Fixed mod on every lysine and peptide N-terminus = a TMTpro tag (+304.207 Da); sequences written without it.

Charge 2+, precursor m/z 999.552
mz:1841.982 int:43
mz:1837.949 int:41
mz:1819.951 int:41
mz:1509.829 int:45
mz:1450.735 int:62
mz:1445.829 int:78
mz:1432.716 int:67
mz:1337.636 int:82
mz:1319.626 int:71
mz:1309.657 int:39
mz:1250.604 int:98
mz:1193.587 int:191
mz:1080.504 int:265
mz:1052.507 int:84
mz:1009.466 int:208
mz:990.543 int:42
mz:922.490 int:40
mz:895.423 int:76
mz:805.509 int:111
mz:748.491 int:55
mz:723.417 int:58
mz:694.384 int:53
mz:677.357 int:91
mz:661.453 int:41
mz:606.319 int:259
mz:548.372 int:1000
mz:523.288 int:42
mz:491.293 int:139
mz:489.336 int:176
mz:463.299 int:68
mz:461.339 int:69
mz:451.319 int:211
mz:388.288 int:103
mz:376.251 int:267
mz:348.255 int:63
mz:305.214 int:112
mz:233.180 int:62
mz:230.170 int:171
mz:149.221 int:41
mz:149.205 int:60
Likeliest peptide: WDAW(+31.99)NALGSLPK
ID confidence: fairly high
Runners-up: none
Formula: C80[13C]14H142N18[15N]4O25
Theoretical neutral mass: 1997.0868 Da
Intensity explained: 69%
Bonds covered: 11 of 11
From protein: Enoyl-CoA delta isomerase 2 (Eci2, Q9WUR2)
Position in protein: 91-102
Protein's organism: Mus musculus
Neutral mass: 1997.089 Da
Residues whose order the peaks leave open: none
Identified fragments: y1 = 451.319; y2 = 548.372; y3 = 661.453; y4 = 748.491; y5 = 805.509; b1 = 491.293; b2 = 606.319; b3 = 677.357; b4 = 895.423; b5 = 1009.466; b6 = 1080.504; b7 = 1193.587; b8 = 1250.604; b9 = 1337.636; b10 = 1450.735; b9-H2O = 1319.626; b10-H2O = 1432.716; a1 = 463.299; a6 = 1052.507; p-H2O(2+) = 990.543; intact tag = 305.214

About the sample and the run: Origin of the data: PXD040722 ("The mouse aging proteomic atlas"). The sample originates from Mus musculus. Recorded for this sample: strain: C57BL/6J; genotype: wild type; mixed in run: ages 6, 15, 24 and 30 months. Digested with trypsin. The experiment used Orbitrap Fusion Lumos as its mass spectrometer.